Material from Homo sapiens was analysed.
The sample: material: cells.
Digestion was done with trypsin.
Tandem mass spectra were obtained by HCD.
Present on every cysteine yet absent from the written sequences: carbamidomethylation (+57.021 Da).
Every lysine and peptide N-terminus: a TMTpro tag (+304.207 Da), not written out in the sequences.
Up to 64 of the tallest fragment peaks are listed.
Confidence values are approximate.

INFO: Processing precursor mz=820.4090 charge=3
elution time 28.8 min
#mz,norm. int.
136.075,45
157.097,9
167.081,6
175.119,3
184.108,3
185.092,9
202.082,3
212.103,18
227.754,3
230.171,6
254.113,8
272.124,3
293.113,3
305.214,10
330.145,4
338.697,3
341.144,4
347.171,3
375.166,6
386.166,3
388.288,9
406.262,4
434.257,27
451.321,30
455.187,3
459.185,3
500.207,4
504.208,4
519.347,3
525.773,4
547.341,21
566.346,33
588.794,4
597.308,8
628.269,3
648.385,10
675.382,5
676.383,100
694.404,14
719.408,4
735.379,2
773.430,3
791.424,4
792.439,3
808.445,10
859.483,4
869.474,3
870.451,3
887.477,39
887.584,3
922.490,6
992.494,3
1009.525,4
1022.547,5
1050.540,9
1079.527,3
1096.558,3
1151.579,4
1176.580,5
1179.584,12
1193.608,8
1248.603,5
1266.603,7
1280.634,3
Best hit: EIEPNYESPSSNNQDK
Confidence: 99%
Modifications: only the fixed ones
Molecular formula: C92[13C]14H165N23[15N]4O39
Calculated mass: 2458.2109 Da
Mass error: -2.3 ppm
Intensity explained: 89%
Bonds covered: 15 of 15
Protein's organism: Homo sapiens
Precursor neutral mass: 2458.205 Da
Residues whose order the peaks leave open: none
What each peak is:
| m/z | ion |
|---|---|
| 676.383 | b_3 |
| 136.075 | immonium Y |
| 887.477 | b_5 |
| 566.346 | y_2 |
| 451.321 | y_1 |
| 434.257 | b_1 |
| 547.341 | b_2 |
| 212.103 | int PN |
| 694.404 | y_3 |
| 1179.584 | b_7 |
| 808.445 | y_4 |
| 305.214 | tag ion |
| 648.385 | a_3 |
| 1050.540 | b_6 |
| 185.092 | int SP |
| 157.097 | int SP-CO |
| 254.113 | int SPS-H2O |
| 1193.608 | y_8 |
| 597.308 | y_8(2+) |
| 922.490 | y_5 |
| 167.081 | int SP-H2O |
| 375.166 | int PNY |
| 1248.603 | b_8-H2O |
| 1176.580 | y_8-NH3 |
| 1022.547 | a_6 |
| 1009.525 | y_6 |
| 406.262 | a_1 |
| 500.207 | int PSSNN |
| 504.208 | int EPNY |
| 588.794 | y_8-NH3(2+) |
| 341.144 | int EPN |
| 791.424 | y_4-NH3 |
| 859.483 | a_5 |
| 519.347 | a_2 |
| 1096.558 | y_7 |
| 272.124 | int SPS |
| 773.430 | b_4 |
| 992.494 | y_6-NH3 |
| 386.166 | int PSSN |
| 628.269 | int PSSNNQ |
| 1280.634 | y_9 |
| 869.474 | b_5-H2O |
| 338.697 | y_3-H2O(2+) |
| 870.451 | b_5-NH3 |
| 202.082 | int SN |
| 184.108 | int PN-CO |
| 293.113 | int YE |
| 1079.527 | y_7-NH3 |